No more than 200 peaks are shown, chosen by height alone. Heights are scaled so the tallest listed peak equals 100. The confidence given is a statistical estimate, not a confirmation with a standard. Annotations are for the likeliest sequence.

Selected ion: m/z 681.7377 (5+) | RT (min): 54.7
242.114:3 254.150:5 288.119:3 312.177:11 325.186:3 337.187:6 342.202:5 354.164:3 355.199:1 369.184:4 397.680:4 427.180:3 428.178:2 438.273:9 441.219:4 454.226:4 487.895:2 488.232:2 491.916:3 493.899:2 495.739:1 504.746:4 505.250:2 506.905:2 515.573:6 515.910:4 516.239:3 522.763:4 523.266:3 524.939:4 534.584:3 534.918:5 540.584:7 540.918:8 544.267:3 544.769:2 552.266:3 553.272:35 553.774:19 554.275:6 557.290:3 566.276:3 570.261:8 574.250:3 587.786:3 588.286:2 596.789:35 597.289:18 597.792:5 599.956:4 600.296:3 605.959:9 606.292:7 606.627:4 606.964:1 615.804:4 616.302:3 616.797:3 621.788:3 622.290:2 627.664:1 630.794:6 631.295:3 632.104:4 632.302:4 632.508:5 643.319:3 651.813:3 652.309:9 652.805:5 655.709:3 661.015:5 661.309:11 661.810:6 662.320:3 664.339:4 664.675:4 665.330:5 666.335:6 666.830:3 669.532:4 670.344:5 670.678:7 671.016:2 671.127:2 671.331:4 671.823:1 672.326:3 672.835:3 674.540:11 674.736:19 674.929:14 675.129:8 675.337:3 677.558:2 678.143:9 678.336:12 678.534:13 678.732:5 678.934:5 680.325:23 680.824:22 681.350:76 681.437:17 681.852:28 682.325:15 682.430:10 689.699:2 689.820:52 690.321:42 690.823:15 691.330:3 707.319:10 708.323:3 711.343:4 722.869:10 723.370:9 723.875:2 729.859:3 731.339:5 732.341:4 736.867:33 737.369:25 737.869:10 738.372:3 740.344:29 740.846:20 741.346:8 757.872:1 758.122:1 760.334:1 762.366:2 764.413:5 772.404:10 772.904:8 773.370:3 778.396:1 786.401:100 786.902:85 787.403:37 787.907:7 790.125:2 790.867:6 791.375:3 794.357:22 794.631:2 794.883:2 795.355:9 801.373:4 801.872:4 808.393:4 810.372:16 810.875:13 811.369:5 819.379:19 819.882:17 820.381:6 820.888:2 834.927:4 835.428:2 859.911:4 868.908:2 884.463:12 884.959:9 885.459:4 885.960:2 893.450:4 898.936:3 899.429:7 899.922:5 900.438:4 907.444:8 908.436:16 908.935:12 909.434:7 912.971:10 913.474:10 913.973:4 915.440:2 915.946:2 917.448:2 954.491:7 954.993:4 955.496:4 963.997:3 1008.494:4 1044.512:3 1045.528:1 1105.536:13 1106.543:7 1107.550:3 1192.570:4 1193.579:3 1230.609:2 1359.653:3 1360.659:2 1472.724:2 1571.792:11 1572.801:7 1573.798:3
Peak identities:
y2 +HR: 312.177
y3 +E: 441.219
y4 +E: 570.261
y5 +H: 707.319
y5++: 354.164
y6 +S: 794.357
y6++: 397.680
y7 +L: 907.444
y7++: 454.226
y8++ +T: 504.746
y9 +P: 1105.536
y9++: 553.272
y9+++: 369.184
y10 +S: 1192.570
y10++: 596.789
y11++ +E: 661.309
y12++ +G: 689.820
y13++ +T: 740.344
y13+++: 493.899
y14++ +T: 790.867
y15++ +G: 819.379
y16++ +V: 868.908
b3 +LVE: 342.202
b6 +WHV: 764.413
b7 +E: 893.450
b11++: 651.813
b12 +G: 1359.653
b13 +L: 1472.724
b13++: 736.867
b14 +V: 1571.792
b14++: 786.401
b15++ +P: 834.927
b16++ +V: 884.463
b17++ +G: 912.971
y8-H2O++: 495.739
y9-H2O++: 544.267
y10-H2O++: 587.786
y11-H2O++: 652.309
y13-H2O++: 731.339
y15-H2O++: 810.372
y16-H2O++: 859.911
y17-H2O++: 908.436
b18-H2O++: 954.491
precursor-NH3^5: 678.336
PVG internal: 254.150
TGE internal: 288.119
PVGT internal: 355.199
y8++ iso1: 505.250
y9-H2O++ iso1: 544.769
y9++ iso1: 553.774
y9++ iso2: 554.275
y10-H2O++ iso1: 588.286
y10++ iso1: 597.289
y10++ iso2: 597.792
y11-H2O++ iso1: 652.805
y11++ iso1: 661.810
precursor-NH3^5 iso1: 678.534
precursor-NH3^5 iso2: 678.732
precursor-NH3^5 iso3: 678.934
y12++ iso1: 690.321
y12++ iso2: 690.823
y12++ iso3: 691.330
y5 iso1: 708.323
b13++ iso1: 737.369
b13++ iso2: 737.869
b13++ iso3: 738.372
y13++ iso1: 740.846
y13++ iso2: 741.346
b14++ iso1: 786.902
b14++ iso2: 787.403
b14++ iso3: 787.907
y14++ iso1: 791.375
y6 iso1: 795.355
y15-H2O++ iso1: 810.875
y15++ iso1: 819.882
y15++ iso2: 820.381
y15++ iso3: 820.888
b15++ iso1: 835.428
b16++ iso1: 884.959
b16++ iso2: 885.459
b16++ iso3: 885.960
y17-H2O++ iso1: 908.935
y17-H2O++ iso2: 909.434
b17++ iso1: 913.474
b17++ iso2: 913.973
b18-H2O++ iso1: 954.993
b18-H2O++ iso2: 955.496
y9 iso1: 1106.543
y9 iso2: 1107.550
y10 iso1: 1193.579
b12 iso1: 1360.659
b14 iso1: 1572.801
b14 iso2: 1573.798
Shortlist:
- LVEWHVEQGSHGLVPVGTTGESPTLSHEEHR | 99%
Molecular formula: C148H226N44O49; Theoretical neutral mass: 3403.6545 Da; Explained intensity: 63%; Bonds covered: 22 of 30; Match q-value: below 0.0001; Observed mass: 3403.652 Da; Order taken from the database: L1-E3, W4-V6, Q8-H11, H30-R31

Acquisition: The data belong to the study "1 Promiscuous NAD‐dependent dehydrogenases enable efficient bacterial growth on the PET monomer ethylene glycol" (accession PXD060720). Sampled organism(s): Paracoccus denitrificans SD1. The sample: material: cells. The proteins had been digested by trypsin. The fragmentation method was HCD, and the measurements were made on Orbitrap Exploris 480.